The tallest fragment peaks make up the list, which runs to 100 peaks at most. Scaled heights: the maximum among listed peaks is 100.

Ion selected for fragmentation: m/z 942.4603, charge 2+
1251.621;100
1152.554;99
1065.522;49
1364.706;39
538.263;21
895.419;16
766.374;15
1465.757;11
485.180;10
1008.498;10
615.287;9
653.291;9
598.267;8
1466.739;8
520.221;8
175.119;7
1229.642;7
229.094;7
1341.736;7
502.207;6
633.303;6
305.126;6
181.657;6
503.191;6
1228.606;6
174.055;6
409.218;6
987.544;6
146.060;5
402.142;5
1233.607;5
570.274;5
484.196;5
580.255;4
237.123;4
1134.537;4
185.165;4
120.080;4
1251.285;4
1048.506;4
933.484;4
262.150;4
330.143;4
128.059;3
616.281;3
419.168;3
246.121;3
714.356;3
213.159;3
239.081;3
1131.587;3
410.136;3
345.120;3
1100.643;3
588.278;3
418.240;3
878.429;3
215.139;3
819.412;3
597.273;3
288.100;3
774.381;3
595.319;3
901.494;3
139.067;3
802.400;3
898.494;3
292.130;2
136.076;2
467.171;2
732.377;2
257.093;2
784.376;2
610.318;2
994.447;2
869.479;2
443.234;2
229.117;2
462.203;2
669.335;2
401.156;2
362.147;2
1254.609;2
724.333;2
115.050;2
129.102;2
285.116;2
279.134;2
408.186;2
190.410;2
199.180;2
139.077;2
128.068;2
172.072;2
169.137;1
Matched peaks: 175.119 is y1, 262.150 is y2, 409.218 is y3, 538.263 is y4, 653.291 is y5, 766.374 is y6, 895.419 is y7, 1008.498 is y8, 1065.522 is y9, 1152.554 is y10, 1251.621 is y11, 1364.706 is y12, 1465.757 is y13, 115.050 is b2, 229.094 is b3, 419.168 is b4, 520.221 is b5, 633.303 is b6, 732.377 is b7, 1048.506 is y9-NH3, 1134.537 is y10-H2O, 1233.607 is y11-H2O, 401.156 is b4-H2O, 402.142 is b4-NH3, 502.207 is b5-H2O, 503.191 is b5-NH3, 615.287 is b6-H2O, 616.281 is b6-NH3, 714.356 is b7-H2O, 172.072 is internal-GN, 185.165 is internal-IV-CO, 213.159 is internal-IV, 215.139 is internal-TI, 229.117 is internal-ID, 292.130 is internal-W(kyn)T, 305.126 is internal-NW(kyn), 362.147 is internal-GNW(kyn), 120.080 is imm F
Hits:
#1 GGNW(kyn)TIVSGLEIDEFSR (prob. 0.90)
PTMs: oxidation to kynurenine on W4; Calculated monoisotopic mass: 1882.9061 Da; Precursor error: -0.0 ppm; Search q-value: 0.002; Species: Mycobacterium tuberculosis; Measured neutral mass: 1882.906 Da; Order taken from the database: none

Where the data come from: In terms of species, the sample is from Mycobacterium tuberculosis H37Rv. Proteolysis was carried out with trypsin. The data come from Orbitrap Eclipse.